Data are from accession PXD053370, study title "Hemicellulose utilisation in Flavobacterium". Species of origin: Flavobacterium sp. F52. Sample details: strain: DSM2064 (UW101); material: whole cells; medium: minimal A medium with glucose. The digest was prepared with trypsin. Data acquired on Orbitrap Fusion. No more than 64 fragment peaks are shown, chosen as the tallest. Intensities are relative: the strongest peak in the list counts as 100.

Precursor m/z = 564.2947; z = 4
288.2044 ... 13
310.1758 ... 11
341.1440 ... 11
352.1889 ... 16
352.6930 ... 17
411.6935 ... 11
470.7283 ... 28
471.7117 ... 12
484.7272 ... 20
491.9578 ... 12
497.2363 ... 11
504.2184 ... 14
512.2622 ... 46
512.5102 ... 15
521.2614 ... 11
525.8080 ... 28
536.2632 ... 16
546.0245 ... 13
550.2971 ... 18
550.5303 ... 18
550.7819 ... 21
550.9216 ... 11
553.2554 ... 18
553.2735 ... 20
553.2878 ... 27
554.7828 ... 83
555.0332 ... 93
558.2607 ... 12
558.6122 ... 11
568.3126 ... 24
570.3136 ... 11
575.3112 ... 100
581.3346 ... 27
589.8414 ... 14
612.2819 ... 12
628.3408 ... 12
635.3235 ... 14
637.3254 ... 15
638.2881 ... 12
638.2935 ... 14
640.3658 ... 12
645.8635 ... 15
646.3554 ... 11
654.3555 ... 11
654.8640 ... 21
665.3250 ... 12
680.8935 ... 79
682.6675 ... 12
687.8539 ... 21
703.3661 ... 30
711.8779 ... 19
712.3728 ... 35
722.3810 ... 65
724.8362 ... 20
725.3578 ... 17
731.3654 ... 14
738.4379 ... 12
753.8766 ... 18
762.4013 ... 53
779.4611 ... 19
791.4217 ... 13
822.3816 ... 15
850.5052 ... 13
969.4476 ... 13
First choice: VKPNEYTDEQLSALIKDYK (0.99)
Modifications: none; Molecular formula: C101H160N24O34; Bond coverage: 11 of 18; Precursor neutral mass: 2253.150 Da
Identified fragments:
288.2044 ... 13 <unassigned>
310.1758 ... 11 <y2>
341.1440 ... 11 <internal PNE>
352.1889 ... 16 <unassigned>
352.6930 ... 17 <unassigned>
411.6935 ... 11 <unassigned>
470.7283 ... 28 <unassigned>
471.7117 ... 12 <unassigned>
484.7272 ... 20 <unassigned>
491.9578 ... 12 <unassigned>
497.2363 ... 11 <unassigned>
504.2184 ... 14 <unassigned>
512.2622 ... 46 <unassigned>
512.5102 ... 15 <unassigned>
521.2614 ... 11 <unassigned>
525.8080 ... 28 <y9^2+>
536.2632 ... 16 <y4-NH3>
546.0245 ... 13 <unassigned>
550.2971 ... 18 <b5-H2O>
550.5303 ... 18 <unassigned>
550.7819 ... 21 <unassigned>
550.9216 ... 11 <unassigned>
553.2554 ... 18 <unassigned>
553.2735 ... 20 <unassigned>
553.2878 ... 27 <y4>
554.7828 ... 83 <unassigned>
555.0332 ... 93 <unassigned>
558.2607 ... 12 <unassigned>
558.6122 ... 11 <unassigned>
568.3126 ... 24 <b5>
570.3136 ... 11 <unassigned>
575.3112 ... 100 <unassigned>
581.3346 ... 27 <y10-NH3^2+>
589.8414 ... 14 <y10^2+>
612.2819 ... 12 <unassigned>
628.3408 ... 12 <unassigned>
635.3235 ... 14 <unassigned>
637.3254 ... 15 <unassigned>
638.2881 ... 12 <unassigned>
638.2935 ... 14 <unassigned>
640.3658 ... 12 <unassigned>
645.8635 ... 15 <y11-NH3^2+>
646.3554 ... 11 <unassigned>
654.3555 ... 11 <y11^2+>
654.8640 ... 21 <unassigned>
665.3250 ... 12 <unassigned>
680.8935 ... 79 <unassigned>
682.6675 ... 12 <unassigned>
687.8539 ... 21 <unassigned>
703.3661 ... 30 <b18^3+>
711.8779 ... 19 <y12^2+>
712.3728 ... 35 <unassigned>
722.3810 ... 65 <unassigned>
724.8362 ... 20 <unassigned>
725.3578 ... 17 <unassigned>
731.3654 ... 14 <b6>
738.4379 ... 12 <unassigned>
753.8766 ... 18 <y13-NH3^2+>
762.4013 ... 53 <y13^2+>
779.4611 ... 19 <y6>
791.4217 ... 13 <unassigned>
822.3816 ... 15 <unassigned>
850.5052 ... 13 <y7>
969.4476 ... 13 <unassigned>